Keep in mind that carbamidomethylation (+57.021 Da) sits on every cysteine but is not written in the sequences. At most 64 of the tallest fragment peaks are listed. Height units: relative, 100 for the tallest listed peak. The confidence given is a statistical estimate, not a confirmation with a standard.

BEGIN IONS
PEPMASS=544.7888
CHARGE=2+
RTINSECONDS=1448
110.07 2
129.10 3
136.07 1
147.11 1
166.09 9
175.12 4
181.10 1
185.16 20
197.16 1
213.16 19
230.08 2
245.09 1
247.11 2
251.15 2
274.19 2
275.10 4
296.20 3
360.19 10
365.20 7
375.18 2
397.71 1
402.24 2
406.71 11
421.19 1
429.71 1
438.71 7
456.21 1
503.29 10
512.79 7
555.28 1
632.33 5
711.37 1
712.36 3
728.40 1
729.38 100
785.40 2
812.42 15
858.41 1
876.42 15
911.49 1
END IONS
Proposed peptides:
  IVM[Oxidation]PETQVR	0.99
Calculated mass: 1087.5696 Da
Taxon: Flavobacterium johnsoniae
Measured neutral mass: 1087.563 Da
Fragment assignments: 175.12 -> y1+ | 185.16 -> a2+ | 213.16 -> b2+ | 245.09 -> M[Oxidation]P internal | 247.11 -> VM[Oxidation] internal | 274.19 -> y2+ | 296.20 -> b3-CH4SO+ | 360.19 -> b3+ | 365.20 -> y6++ | 402.24 -> y3+ | 406.71 -> y7-CH4SO++ | 429.71 -> y7-H2O++ | 438.71 -> y7++ | 456.21 -> PETQ internal | 503.29 -> y4+ | 512.79 -> parent-CH4SO++ | 555.28 -> PETQV internal | 632.33 -> y5+ | 711.37 -> y6-H2O+ | 712.36 -> y6-NH3+ | 729.38 -> y6+ | 812.42 -> y7-CH4SO+ | 858.41 -> y7-H2O+ | 876.42 -> y7+ | 911.49 -> y8-CH4SO+

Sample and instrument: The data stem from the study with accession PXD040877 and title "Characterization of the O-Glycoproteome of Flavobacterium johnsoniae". organism=Flavobacterium johnsoniae UW101. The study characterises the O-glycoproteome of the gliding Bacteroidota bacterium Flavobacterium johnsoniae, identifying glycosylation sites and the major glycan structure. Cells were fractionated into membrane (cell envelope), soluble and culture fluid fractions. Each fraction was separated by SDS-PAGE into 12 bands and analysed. Sample details: strain: UW101; material: soluble fraction; extract: SDS-PAGE gel bands, trypsin digest. Proteins were proteolysed with trypsin. The instrument in this experiment was Orbitrap Fusion Lumos.